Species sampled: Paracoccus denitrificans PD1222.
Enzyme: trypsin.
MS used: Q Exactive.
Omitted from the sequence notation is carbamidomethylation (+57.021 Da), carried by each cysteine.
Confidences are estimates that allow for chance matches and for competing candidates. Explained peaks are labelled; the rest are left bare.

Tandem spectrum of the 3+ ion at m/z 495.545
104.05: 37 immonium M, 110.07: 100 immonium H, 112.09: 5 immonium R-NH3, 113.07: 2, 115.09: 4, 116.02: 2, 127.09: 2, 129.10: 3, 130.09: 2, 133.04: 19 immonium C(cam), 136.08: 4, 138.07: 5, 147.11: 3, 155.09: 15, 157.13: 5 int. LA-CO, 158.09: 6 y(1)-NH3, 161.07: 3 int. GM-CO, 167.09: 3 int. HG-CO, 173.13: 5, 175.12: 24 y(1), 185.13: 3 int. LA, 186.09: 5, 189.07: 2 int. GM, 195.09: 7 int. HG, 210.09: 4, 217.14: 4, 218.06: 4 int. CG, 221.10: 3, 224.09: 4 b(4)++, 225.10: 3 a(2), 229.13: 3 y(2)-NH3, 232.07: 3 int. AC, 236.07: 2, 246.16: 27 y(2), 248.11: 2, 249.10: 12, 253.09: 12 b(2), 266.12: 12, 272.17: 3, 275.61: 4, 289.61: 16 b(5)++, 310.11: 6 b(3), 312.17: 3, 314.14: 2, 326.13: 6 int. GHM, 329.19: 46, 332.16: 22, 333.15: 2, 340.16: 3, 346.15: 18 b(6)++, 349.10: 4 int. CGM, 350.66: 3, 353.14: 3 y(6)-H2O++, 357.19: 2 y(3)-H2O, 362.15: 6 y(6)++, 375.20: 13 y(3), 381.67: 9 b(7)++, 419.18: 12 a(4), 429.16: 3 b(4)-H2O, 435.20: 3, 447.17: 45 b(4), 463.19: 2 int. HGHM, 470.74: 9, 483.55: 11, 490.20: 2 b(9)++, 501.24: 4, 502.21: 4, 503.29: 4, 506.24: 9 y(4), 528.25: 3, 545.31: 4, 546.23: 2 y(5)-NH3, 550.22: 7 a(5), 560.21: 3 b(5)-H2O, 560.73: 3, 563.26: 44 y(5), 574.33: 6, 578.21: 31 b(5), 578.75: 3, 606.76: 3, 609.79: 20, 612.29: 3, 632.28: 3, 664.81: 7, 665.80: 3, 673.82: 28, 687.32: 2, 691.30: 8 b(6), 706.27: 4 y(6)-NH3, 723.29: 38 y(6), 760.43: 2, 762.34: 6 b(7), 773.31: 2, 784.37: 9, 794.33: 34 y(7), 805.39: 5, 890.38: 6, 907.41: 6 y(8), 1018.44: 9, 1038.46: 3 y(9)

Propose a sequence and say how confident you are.
DHGHMLACGMEAR
Conf.: 0.99

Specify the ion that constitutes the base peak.
The m/z 110.07 peak is immonium H, meaning the immonium ion of histidine.

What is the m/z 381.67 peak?
The annotation at m/z 381.67 is b(7)++, which stands for the first 7 residues (DHGHMLA), charge 2+.